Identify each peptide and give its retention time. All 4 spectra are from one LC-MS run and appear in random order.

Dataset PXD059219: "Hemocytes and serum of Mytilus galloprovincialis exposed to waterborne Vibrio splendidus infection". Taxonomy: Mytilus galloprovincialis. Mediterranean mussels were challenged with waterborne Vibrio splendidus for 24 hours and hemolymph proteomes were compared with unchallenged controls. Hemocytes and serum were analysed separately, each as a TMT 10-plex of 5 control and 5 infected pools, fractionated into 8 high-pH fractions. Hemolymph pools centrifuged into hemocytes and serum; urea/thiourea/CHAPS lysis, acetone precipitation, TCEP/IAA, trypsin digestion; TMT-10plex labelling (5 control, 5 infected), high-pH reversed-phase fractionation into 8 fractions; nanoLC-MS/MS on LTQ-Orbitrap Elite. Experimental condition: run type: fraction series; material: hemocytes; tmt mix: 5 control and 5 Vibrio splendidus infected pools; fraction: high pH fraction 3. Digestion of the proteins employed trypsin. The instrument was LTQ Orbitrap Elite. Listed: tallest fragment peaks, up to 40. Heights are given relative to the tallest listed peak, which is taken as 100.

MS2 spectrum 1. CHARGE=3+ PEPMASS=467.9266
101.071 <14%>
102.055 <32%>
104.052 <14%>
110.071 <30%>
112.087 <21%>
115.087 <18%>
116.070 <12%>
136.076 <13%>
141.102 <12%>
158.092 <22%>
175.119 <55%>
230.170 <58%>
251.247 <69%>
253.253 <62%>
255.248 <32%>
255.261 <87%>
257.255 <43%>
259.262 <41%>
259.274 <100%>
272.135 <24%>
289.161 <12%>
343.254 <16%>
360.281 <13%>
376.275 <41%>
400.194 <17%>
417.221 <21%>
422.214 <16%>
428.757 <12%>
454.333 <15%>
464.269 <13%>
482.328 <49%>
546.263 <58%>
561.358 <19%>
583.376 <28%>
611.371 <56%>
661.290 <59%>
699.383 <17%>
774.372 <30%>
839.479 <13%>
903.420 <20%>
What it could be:
  [+229.1629]-LRELDEQNR - 99%
What each peak is:
y1: 175.119
y2: 289.161
y3: 417.221
y4: 546.263
y5: 661.290
y6: 774.372
y7: 903.420
b1: 343.254
b5²⁺: 428.757
y1-NH3: 158.092
y2-NH3: 272.135
y3-NH3: 400.194
b2-NH3: 482.328
b3-NH3: 611.371
b5-NH3: 839.479
imm. Q: 101.071
imm. E: 102.055
imm. R-NH3: 112.087
tag ion: 230.170
RT: 55.8 min

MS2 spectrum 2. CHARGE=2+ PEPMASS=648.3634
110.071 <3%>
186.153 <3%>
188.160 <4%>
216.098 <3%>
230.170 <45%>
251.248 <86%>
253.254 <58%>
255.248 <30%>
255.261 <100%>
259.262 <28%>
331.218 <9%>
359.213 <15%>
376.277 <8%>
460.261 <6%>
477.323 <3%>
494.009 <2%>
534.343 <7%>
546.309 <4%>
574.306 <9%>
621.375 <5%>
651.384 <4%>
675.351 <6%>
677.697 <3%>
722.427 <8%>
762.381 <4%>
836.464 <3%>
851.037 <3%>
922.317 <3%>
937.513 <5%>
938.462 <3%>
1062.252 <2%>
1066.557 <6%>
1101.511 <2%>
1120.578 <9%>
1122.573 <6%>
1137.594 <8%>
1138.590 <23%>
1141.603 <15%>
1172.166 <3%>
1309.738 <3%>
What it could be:
  [+229.1629]-ETNTSGTK[+229.1629] - 99%
What each peak is:
y1: 376.277
y2: 477.323
y3: 534.343
y4: 621.375
y5: 722.427
y6: 836.464
y7: 937.513
b1: 359.213
b2: 460.261
b3: 574.306
b4: 675.351
b5: 762.381
a1: 331.218
a3: 546.309
tag ion: 230.170
RT: 32.7 min

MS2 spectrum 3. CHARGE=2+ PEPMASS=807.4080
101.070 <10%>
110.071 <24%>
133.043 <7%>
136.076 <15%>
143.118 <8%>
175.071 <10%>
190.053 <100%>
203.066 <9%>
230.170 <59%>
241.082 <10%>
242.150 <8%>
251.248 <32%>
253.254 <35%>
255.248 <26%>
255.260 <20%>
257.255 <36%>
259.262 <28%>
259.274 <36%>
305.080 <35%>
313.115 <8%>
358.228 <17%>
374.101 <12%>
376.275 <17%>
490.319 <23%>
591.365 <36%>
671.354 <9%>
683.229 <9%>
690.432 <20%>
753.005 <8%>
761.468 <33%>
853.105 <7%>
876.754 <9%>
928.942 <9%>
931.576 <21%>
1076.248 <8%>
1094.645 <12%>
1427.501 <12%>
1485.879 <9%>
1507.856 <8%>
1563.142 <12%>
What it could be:
  [+42.0106]-M[+15.9949]DSQYGIAVTNK[+229.1629] - 99%
What each peak is:
y1: 376.275
y2: 490.319
y3: 591.365
y4: 690.432
y5: 761.468
y7: 931.576
y8: 1094.645
b1: 190.053
b2: 305.080
b5: 683.229
b2-CH4SO: 241.082
b3-H2O: 374.101
int DS-CO: 175.071
int DS: 203.066
int GIA: 242.150
imm. Q: 101.070
imm. Y: 136.076
tag ion: 230.170
RT: 109.4 min

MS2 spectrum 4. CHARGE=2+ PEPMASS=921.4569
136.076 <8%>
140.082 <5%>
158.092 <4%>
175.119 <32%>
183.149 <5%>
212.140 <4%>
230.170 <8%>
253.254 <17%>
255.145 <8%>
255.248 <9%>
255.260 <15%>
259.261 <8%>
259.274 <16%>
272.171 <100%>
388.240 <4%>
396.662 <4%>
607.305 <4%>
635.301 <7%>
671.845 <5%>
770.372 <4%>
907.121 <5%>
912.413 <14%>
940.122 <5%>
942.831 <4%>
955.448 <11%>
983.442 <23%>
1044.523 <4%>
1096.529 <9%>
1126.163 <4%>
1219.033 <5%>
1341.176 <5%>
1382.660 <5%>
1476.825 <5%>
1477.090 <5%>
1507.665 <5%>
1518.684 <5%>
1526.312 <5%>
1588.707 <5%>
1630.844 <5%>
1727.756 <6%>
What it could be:
  [+229.1629]-GTC[+57.0215]SYGGAIYPVDPR - 99%
What each peak is:
y1: 175.119
y2: 272.171
b2: 388.240
b4: 635.301
b7: 912.413
b8: 983.442
b9: 1096.529
y1-NH3: 158.092
y2-NH3: 255.145
a4: 607.305
a8: 955.448
imm. Y: 136.076
tag ion: 230.170
RT: 102.9 min